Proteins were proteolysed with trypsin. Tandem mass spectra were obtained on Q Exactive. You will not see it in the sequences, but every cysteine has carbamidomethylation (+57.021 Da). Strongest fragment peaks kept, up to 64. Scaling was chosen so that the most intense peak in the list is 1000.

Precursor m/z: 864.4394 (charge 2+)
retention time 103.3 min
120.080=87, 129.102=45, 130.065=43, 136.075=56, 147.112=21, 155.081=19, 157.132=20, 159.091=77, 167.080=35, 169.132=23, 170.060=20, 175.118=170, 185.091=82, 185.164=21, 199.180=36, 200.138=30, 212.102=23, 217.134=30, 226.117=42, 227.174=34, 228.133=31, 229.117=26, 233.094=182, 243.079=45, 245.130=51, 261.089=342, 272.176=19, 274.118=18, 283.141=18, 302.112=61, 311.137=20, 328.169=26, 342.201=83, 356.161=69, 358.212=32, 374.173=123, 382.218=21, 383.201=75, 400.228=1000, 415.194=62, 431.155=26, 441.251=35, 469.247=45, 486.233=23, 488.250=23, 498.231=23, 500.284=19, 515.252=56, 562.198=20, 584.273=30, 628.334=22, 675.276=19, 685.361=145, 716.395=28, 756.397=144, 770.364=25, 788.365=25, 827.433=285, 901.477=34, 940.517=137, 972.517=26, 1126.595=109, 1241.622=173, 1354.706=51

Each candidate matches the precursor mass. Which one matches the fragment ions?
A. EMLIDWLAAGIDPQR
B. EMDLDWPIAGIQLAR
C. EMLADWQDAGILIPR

A, peptide EMLIDWLAAGIDPQR. Matched b and y ions: 14 for A, 2 for B and 5 for C.

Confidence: confident, 99%
Peaks accounted for:
y3 400.228
b2 261.089
y8 827.433
a2 233.094
y11 1241.622
y1 175.118
y6 685.361
y7 756.397
y9 940.517
b3 374.173
y10 1126.595
int LID 342.201
Imm-W 159.091
y3-17 383.201
b3-18 356.161
int IDW 415.194
int DW 302.112
y4 515.252
y12 1354.706
int ML 245.130
b2-18 243.079
b4-18 469.247
int PQ 226.117
int LI-28 199.180
int LI 227.174
int MLI 358.212
b5-18 584.273
int ML-28 217.134
int ID 229.117
b6 788.365
int DWLA 486.233
y4-17 498.231
y5 628.334
y3-18 382.218
int DW-28 274.118